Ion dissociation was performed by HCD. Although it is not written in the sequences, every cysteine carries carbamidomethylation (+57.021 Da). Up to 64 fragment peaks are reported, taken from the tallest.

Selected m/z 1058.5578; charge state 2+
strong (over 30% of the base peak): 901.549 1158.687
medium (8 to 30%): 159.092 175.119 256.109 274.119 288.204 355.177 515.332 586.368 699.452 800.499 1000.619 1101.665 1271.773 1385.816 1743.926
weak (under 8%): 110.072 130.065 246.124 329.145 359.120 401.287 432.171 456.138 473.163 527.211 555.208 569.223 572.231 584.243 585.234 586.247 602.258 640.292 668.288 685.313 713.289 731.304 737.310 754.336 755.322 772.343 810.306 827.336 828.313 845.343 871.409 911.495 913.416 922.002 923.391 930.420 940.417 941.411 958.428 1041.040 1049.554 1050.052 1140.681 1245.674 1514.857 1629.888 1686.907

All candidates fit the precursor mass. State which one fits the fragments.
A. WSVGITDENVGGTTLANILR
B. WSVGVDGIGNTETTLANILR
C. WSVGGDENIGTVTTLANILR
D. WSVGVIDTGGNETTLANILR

C fits best. The matched b and y ions number 12 for A, 13 for B, 23 for C and 12 for D.

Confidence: very high
Labelled peaks: y1 175.119, y2 288.204, y3 401.287, y4 515.332, y5 586.368, y6 699.452, y7 800.499, y8 901.549, y9 1000.619, y10 1101.665, y11 1158.687, y12 1271.773, y13 1385.816, y14 1514.857, y15 1629.888, y16 1686.907, y17 1743.926, y18(2+) 922.002, b2 274.119, b6 602.258, b7 731.304, b8 845.343, b9 958.428, y11-H2O 1140.681, b2-H2O 256.109, b3-H2O 355.177, b6-H2O 584.243, b7-H2O 713.289, b8-H2O 827.336, b8-NH3 828.313, b9-H2O 940.417, b9-NH3 941.411, a2 246.124, p-H2O(2+) 1049.554, p-NH3(2+) 1050.052, internal VGGD 329.145, internal DEN 359.120, imm W 159.092